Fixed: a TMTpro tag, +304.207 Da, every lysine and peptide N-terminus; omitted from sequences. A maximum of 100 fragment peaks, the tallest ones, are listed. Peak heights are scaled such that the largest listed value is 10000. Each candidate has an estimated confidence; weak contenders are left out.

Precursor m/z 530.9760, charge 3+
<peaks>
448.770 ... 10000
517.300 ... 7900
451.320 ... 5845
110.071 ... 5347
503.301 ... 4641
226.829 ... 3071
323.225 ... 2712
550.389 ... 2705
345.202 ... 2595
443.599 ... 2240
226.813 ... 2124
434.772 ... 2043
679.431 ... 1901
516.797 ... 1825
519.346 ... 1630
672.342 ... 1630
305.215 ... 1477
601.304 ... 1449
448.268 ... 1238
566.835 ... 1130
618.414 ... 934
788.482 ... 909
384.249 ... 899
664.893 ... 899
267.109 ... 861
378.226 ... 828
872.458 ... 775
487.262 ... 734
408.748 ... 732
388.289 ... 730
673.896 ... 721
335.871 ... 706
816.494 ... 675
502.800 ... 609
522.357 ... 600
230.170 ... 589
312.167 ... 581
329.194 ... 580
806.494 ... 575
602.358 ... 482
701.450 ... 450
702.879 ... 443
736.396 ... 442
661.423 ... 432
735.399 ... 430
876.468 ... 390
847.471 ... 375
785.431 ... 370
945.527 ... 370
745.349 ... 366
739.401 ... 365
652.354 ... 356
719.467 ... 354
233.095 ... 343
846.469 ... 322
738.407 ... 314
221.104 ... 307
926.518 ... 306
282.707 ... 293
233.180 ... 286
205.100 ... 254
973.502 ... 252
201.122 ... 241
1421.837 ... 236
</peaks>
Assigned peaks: 329.194 (y(3)+), 487.262 (y(5)+), 601.304 (y(6)+), 672.342 (y(7)+), 785.431 (y(8)+), 872.458 (y(9)+), 973.502 (y(10)+), 519.346 (b(2)+), 618.414 (b(3)+), 719.467 (b(4)+), 806.494 (b(5)+), 312.167 (y(3)-NH3+), 701.450 (b(4)-H2O+), 788.482 (b(5)-H2O+), 305.215 (whole tag)
Top candidate: TLVTSIANSAPGR
Match confidence: 90%
PTMs: only the fixed ones | Calculated monoisotopic mass: 1589.9062 Da | Error: +0.0 ppm | Explained intensity: 15% | Cleavages seen: 8 of 12 | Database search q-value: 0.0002

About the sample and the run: Digestion: trypsin. Spectrometer: Orbitrap Fusion Lumos.